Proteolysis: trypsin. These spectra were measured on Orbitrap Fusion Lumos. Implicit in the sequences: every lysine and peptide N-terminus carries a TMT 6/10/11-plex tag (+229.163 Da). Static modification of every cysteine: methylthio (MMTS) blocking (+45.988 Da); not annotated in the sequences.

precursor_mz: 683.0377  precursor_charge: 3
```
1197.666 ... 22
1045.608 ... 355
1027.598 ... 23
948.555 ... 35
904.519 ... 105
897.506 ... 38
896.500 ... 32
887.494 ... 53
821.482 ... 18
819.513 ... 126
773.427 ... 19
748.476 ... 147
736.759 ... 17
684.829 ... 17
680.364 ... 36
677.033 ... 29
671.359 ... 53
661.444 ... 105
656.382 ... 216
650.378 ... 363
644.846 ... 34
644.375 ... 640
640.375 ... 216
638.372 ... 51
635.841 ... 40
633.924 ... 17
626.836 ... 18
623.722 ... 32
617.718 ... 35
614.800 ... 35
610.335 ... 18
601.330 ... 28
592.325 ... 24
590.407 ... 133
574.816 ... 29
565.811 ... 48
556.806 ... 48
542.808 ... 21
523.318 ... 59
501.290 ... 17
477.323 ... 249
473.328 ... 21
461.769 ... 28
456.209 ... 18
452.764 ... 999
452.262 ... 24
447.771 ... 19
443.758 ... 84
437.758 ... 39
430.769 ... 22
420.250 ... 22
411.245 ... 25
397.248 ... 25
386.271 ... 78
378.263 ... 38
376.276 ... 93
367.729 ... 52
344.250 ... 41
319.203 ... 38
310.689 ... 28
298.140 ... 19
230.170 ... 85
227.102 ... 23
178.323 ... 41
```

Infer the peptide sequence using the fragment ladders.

The precursor m/z of 683.0377 at charge 3+ translates to a neutral mass of 2046.091 Da.

Reading from the C-terminal end, the y series starts at water plus a proton (19.018):
y1 376.276: +357.258 = K(+229.16)
y2 477.323: +101.047 = T
y3 590.407: +113.084 = L/I
y4 661.444: +71.037 = A
y5 748.476: +87.032 = S
y6 819.513: +71.037 = A
y7 948.555: +129.042 = E
y8 1045.608: +97.053 = P
Last y ion to whole peptide (MH+): 1001.49 = a stretch of undetermined residues

The b-ion series, read from the N-terminus, with a start of 1.007 (one proton):
b1 386.271: +385.264 = R with the terminal +229.16
b? 821.482: +435.211 = a stretch of undetermined residues

Joining the ladders at b 821.482 and y 1045.608: 181.02 = T(+79.97)

These singly charged ions give only part of the sequence: R<gap 435.211>T(+79.97)PEASALTK. L is written for L/I.

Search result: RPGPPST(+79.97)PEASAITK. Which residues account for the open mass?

435.211 Da is PGPPS, whose residues add up to 435.212.
Total: 2046.092 Da calculated, 2046.091 Da from the precursor.

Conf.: almost certain, 99%
Labelled peaks:
452.76,b7-H3PO4++
650.38,p-H3PO4+++
1045.61,y8+
477.32,y2+
748.48,y5+
590.41,y3+
819.51,y6+
904.52,b7-H3PO4+
661.44,y4+
376.28,y1+
230.17,tag ion
386.27,b1+
367.73,b5++
565.81,b9-H3PO4++
319.20,b4++
680.36,b12-H3PO4++
948.56,y7+
614.80,b9++
644.85,b11-H3PO4++
677.03,p-H2O+++
601.33,b10-H3PO4++
310.69,b4-NH3++
411.25,b6++
1027.60,y8-H2O+
227.10,internal PE
298.14,internal PEA
821.48,b6+
456.21,internal PEASA
684.83,b11-H2O++
501.29,b8-H3PO4++